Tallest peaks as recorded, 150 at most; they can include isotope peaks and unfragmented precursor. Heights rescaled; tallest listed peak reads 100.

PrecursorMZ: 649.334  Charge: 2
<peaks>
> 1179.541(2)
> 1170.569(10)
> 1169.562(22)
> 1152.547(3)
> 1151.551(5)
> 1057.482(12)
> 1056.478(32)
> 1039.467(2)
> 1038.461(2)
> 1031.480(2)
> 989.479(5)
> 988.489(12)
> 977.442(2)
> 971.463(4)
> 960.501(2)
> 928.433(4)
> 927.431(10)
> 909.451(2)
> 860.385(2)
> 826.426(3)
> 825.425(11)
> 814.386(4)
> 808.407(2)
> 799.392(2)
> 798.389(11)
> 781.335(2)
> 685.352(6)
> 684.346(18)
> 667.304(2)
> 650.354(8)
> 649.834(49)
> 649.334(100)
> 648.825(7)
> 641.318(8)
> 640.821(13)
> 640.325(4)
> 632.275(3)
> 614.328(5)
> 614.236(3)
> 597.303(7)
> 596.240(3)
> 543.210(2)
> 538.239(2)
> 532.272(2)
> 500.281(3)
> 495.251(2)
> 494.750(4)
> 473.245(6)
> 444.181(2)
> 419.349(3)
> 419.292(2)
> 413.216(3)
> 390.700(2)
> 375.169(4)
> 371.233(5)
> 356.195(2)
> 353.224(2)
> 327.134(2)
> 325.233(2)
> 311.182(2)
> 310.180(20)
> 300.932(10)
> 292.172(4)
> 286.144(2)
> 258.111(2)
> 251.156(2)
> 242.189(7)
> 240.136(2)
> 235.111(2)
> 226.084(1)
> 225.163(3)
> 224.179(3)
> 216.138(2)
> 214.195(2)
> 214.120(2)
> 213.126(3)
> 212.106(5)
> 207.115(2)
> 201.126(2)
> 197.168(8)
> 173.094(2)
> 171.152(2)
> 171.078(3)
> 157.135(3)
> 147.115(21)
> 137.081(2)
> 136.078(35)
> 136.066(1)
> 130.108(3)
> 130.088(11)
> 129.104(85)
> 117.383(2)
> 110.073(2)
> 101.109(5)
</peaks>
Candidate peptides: {"KLEENPNYYK": "99%"}
Modifications: none
Chemical formula: C59H88N14O19
Calculated mass: 1296.6350 Da
Share of listed intensity explained: 83%
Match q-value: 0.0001
Source protein: AIPR family protein (MX635_10180, A0AAW8RAR8)
Location: 629-638
Protein's organism: Carnobacterium divergens
Neutral mass: 1296.653 Da
Order taken from the database: none
Identified fragments: parent++ at 649.334, y1-H2O+ at 129.104, parent++ M+1 at 649.834, imm Y at 136.078, y8+ at 1056.478, y9+ at 1169.562, y1+ at 147.115, y2+ at 310.180, y5+ at 684.346, parent-NH3++ at 640.821, y8+ M+1 at 1057.482, b8+ at 988.489, b7+ at 825.425, y1-NH3+ at 130.088, y6+ at 798.389, y9+ M+1 at 1170.569, y7+ at 927.431, parent-NH3++ M+1 at 641.318, b2+ at 242.189, b5-NH3+ at 597.303, y3+ at 473.245, y5+ M+1 at 685.352, int(NP) at 212.106, b5+ at 614.328, b9+ at 1151.551, a1+ at 101.109, b3+ at 371.233, int(PNY) at 375.169, b8++ at 494.750, b8-NH3+ at 971.463, parent-H2O++ at 640.325, y7+ M+1 at 928.433, y2-H2O+ at 292.172, b9+ M+1 at 1152.547, b2-NH3+ at 225.163, b2-H2O+ at 224.179, b7++ at 413.216, y1-H2O+ M+1 at 130.108, b7+ M+1 at 826.426, b4+ at 500.281, int(PNYY) at 538.239, y8-H2O+ at 1038.461, y8-H2O+ M+1 at 1039.467, y2+ M+1 at 311.182, y6+ M+1 at 799.392, b3-H2O+ at 353.224, b8++ M+1 at 495.251, b7-NH3+ at 808.407, imm Y M+1 at 137.081, b6++ at 356.195, a2+ at 214.195

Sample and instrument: Sample details: material: bacterial cells; medium: meat simulation medium; time: exponential growth phase. Cleaved with trypsin. Which instrument and fragmentation? Q Exactive HF-X and HCD.